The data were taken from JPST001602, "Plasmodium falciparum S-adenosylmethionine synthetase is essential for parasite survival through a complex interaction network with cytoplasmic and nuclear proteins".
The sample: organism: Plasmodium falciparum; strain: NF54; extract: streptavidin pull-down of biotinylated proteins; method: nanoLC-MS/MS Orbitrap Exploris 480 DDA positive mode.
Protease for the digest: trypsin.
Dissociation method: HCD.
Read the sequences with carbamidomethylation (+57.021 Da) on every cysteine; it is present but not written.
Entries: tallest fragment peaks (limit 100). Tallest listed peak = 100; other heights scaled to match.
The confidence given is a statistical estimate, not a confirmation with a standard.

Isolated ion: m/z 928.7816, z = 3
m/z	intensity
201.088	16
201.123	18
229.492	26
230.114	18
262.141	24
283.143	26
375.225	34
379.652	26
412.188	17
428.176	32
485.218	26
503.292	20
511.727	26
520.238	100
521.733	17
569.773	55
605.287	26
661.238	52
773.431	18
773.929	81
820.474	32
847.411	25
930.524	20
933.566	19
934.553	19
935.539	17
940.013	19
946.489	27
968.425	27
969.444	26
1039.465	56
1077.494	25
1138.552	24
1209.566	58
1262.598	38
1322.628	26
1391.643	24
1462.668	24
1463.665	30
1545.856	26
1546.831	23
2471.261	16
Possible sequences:
1. HMYDNPPIAVAIAEGQMVEDEVLDK | very strong, 99%
Modifications: none
Mass error: +3.0 ppm
Share of listed intensity explained: 60%
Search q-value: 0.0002
What each peak is: AE internal (201.088) | y2 (262.141) | y3 (375.225) | b6²⁺ (379.652) | b7²⁺ (428.176) | b9-NH3²⁺ (511.727) | b9²⁺ (520.238) | b10²⁺ (569.773) | b11²⁺ (605.287) | b5 (661.238) | y7 (847.411) | y8 (946.489) | b8 (968.425) | b9 (1039.465) | y9 (1077.494) | b10 (1138.552) | b11 (1209.566) | y11 (1262.598) | y12 (1391.643) | y13 (1462.668) | y13 iso1 (1463.665)